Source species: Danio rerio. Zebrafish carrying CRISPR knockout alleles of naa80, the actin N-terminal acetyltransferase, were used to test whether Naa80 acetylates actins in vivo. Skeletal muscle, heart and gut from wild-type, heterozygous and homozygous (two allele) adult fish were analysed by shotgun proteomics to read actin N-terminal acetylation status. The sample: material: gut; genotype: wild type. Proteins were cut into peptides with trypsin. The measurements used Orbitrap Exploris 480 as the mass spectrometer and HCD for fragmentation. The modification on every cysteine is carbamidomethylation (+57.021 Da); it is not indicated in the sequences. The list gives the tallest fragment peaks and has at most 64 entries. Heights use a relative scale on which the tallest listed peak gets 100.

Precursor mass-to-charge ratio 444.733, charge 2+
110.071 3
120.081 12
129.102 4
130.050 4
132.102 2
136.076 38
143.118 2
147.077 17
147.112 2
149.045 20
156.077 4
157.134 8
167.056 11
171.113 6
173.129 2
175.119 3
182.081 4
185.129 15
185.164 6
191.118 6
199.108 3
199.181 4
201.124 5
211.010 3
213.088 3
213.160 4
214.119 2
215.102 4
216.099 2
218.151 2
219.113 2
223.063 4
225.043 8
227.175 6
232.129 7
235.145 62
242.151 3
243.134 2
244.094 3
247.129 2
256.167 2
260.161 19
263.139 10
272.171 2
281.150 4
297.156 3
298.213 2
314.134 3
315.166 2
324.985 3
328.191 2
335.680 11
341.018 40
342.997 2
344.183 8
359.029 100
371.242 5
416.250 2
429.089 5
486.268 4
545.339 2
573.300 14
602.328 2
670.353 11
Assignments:
- 175.119: y1+
- 272.171: y2+
- 371.242: y3+
- 486.268: y4+
- 573.300: y5+
- 670.353: y6+
- 335.680: y6++
- 219.113: b2+
- 191.118: a2+
- 120.081: immonium F
What it could be: {"FAPSDVPR": "90%"}
Modified residues: none; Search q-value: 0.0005; Protein: Uncharacterized protein isoform X1 (itih3b.2, A0A8M6Z906); Residues whose order the peaks leave open: F1-A2